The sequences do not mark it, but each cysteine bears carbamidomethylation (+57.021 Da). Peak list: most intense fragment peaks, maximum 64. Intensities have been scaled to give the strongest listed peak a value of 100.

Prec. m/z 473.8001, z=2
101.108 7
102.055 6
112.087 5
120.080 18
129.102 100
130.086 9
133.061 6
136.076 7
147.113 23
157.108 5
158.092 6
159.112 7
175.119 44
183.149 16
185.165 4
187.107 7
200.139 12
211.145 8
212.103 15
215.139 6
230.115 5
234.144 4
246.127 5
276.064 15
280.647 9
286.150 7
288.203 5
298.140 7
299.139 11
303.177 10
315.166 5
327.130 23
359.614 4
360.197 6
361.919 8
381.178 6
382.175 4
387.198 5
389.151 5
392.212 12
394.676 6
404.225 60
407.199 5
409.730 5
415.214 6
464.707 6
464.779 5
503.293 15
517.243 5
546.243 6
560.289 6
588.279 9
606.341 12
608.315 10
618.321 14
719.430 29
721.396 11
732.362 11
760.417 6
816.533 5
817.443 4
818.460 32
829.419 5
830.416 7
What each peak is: y1 147.11; y2 234.14; y4 392.21; y6 606.34; y7 719.43; y1-H2O 129.10; y1-NH3 130.09; b2-NH3 211.15; a1 101.11
Putative IDs:
1. KVITITGSK, probability 90%
Modifications: none
Error: -0.2 ppm
Matched intensity: 27%
Backbone bonds with an ion: 5 of 8
Taxon: Anncaliia algerae
Observed mass: 945.586 Da
Stretches of unproven order: K1-V2, T4-I5, T6-G7

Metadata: Organism(s): Anncaliia algerae. Sample details: material: purified polar tubes from germinated spores; extract: total extract: 2.5% SDS with 100 mM DTT. Proteolytic enzyme: trypsin. Spectra were acquired by HCD fragmentation; the instrument was Q Exactive HF.